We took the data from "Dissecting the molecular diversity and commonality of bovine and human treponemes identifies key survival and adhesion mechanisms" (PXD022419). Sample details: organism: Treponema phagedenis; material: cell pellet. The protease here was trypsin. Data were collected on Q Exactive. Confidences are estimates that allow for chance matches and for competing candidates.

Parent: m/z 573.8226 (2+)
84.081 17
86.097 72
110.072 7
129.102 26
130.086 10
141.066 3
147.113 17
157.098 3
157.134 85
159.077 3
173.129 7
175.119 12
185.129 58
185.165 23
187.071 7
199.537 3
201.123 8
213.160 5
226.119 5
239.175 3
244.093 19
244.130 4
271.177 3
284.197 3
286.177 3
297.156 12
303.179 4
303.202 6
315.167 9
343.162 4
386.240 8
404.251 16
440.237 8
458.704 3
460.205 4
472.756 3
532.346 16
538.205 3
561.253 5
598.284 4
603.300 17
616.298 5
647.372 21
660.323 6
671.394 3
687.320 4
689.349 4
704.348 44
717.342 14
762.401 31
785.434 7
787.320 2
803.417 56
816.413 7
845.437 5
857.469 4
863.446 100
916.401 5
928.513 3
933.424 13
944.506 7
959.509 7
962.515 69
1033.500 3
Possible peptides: {"AIVTDDKTGVK": "99%"}
Mods: none
Calculated monoisotopic mass: 1145.6292 Da
Explained intensity: 67%
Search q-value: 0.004
Observed mass: 1145.631 Da
Cleavage: one end was not made by the enzyme
Order not shown by the fragments: A1-I2, G9-V10
Peaks accounted for: K-NH3 immonium (84.081), L/I immonium (86.097), y1-H2O (129.102), y1-NH3 (130.086), internal-TG-H2O (141.066), y1 (147.113), internal-GV (157.098), a2 (157.134), internal-TG (159.077), internal-VT-CO (173.129), b2 (185.129), internal-IV-CO (185.165), internal-VT (201.123), internal-IV (213.160), internal-DK (244.130), b3 (284.197), y3-NH3 (286.177), y3 (303.202), y4-H2O (386.240), y4 (404.251), internal-TDDK (460.205), y9-H2O++ (472.756), y5 (532.346), y6 (647.372), y7 (762.401), y8-H2O (845.437), y8 (863.446), y9-H2O (944.506), y9 (962.515)